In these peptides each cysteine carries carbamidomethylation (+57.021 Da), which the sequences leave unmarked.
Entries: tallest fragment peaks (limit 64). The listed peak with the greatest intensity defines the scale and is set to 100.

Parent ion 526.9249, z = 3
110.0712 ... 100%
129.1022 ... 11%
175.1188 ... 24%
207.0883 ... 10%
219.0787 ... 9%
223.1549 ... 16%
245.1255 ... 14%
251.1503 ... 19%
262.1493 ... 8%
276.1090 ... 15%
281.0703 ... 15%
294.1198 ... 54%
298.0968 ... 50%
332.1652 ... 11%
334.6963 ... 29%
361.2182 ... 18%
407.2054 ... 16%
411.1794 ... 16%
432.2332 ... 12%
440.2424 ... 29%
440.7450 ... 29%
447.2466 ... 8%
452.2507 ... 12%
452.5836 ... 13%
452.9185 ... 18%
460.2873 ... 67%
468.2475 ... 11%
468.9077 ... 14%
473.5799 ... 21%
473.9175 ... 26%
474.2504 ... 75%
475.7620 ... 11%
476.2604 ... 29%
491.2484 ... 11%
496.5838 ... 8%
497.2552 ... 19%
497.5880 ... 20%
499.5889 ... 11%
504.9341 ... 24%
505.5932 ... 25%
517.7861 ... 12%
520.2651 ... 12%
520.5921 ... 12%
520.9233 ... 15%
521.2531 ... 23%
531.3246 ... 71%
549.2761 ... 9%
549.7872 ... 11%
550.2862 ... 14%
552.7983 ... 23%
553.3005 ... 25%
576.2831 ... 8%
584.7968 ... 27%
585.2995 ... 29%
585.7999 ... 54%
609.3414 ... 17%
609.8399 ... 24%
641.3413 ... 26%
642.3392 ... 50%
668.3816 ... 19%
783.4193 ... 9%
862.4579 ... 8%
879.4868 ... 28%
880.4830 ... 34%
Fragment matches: 175.12 -> y1 +R; 262.15 -> y2 +S; 361.22 -> y3 +V; 460.29 -> y4 +V; 531.32 -> y5 +A; 668.38 -> y6 +H; 334.70 -> y6^2; 879.49 -> y8 +PN; 440.24 -> y8^2; 475.76 -> y9^2 +A; 549.28 -> y10^2 +M(ox); 584.80 -> y11^2 +A; 641.34 -> y12^2 +L; 473.58 -> y13^3 +H; 298.10 -> b2 +CH; 411.18 -> b3 +L; 245.13 -> y2-NH3; 862.46 -> y8-NH3; 552.80 -> y11-CH4SO^2; 576.28 -> y11-NH3^2; 609.34 -> y12-CH4SO^2; 505.59 -> parent-CH4SO^3; 520.92 -> parent-H2O^3; 521.25 -> parent-NH3^3; 219.08 -> internal-AM(ox); 223.15 -> internal-HL-CO; 251.15 -> internal-HL; 332.17 -> internal-LAM(ox); 110.07 -> H immonium; 440.75 -> y8^2 isotope; 473.92 -> y13^3 isotope; 553.30 -> y11-CH4SO^2 isotope; 585.30 -> y11^2 isotope; 609.84 -> y12-CH4SO^2 isotope
Best hit: CHLAM(ox)APNHAVVSR (high)
Modifications: oxidation on M5; Monoisotopic mass: 1577.7555 Da; Matched intensity: 59%; Source protein: Lactotransferrin (LTF, P02788); Neutral mass: 1577.753 Da; Order not fixed by the main ion series: P7-N8

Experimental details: Organism of origin: Homo sapiens. Fragmented by HCD.